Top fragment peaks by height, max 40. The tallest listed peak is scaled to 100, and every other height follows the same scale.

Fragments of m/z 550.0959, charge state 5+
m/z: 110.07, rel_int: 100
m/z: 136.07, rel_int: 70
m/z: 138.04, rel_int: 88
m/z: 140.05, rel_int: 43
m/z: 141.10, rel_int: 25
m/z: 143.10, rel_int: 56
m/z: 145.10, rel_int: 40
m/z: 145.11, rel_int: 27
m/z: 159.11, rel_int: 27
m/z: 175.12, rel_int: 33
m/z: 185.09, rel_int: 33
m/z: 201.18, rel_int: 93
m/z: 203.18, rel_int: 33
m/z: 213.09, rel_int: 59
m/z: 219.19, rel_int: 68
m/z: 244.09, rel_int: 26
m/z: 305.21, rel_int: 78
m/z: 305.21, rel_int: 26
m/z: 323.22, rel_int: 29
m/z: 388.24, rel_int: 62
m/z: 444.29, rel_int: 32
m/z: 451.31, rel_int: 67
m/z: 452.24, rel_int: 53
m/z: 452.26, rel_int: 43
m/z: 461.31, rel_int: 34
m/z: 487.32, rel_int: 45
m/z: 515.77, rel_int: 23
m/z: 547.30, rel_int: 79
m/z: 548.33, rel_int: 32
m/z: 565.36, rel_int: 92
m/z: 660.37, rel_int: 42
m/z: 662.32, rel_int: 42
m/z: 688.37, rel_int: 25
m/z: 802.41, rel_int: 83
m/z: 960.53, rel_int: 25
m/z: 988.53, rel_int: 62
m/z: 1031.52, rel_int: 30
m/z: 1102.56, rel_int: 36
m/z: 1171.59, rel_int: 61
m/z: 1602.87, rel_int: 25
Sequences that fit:
1. [iTRAQ8plex]-M[Oxidation]VHNIDASK[iTRAQ8plex]PDYSVNK[iTRAQ8plex] 90%
Modifications: an iTRAQ 8-plex tag on the N-terminus, oxidation on M1, an iTRAQ 8-plex tag on K9 and an iTRAQ 8-plex tag on K16; Chemical formula: C99[13C]21H196N31[15N]3O36S; Calculated monoisotopic mass: 2745.4888 Da; Error: -16.6 ppm; Cleavages seen: 6 of 15; Organism: Arachis hypogaea; Measured neutral mass: 2745.443 Da; Residues whose order the peaks leave open: V2-H3, I5-D6, A7-V14
What each peak is:
451.31,y1
565.36,y2
452.26,b1
688.37,b3
802.41,b4
515.77,b6^2
548.33,y2-NH3
487.32,b2-CH4SO
1171.59,b8-NH3
1602.87,b9-H2O
660.37,a3
110.07,immonium H
136.07,immonium Y
305.21,intact tag

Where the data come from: Organism: Arachis hypogaea. Proteomic identification and quantitation of peanut shells under different treatment conditions. Samples were iTRAQ-labelled, pooled into two multiplexed sets, and each set was separated into high-pH reversed-phase fractions analysed by LC-MS/MS. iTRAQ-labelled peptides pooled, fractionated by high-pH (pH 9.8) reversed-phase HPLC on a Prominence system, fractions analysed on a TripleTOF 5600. The proteins underwent trypsin digestion. Instrument: TripleTOF 5600.